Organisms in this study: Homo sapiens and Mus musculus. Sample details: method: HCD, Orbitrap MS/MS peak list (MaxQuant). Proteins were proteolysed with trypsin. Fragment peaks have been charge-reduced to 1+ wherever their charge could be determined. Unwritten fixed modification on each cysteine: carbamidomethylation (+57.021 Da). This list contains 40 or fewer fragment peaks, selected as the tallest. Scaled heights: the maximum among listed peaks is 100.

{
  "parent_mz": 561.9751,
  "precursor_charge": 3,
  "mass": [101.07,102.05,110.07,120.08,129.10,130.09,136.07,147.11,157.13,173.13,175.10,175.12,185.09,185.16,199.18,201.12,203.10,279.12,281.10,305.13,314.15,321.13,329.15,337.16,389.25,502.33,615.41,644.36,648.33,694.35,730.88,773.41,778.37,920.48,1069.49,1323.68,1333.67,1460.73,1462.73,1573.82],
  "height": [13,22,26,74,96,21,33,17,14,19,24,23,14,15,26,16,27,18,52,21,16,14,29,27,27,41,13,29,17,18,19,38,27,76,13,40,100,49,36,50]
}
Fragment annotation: none made
Peptide call: no peptide assigned
Neutral mass: 1682.903 Da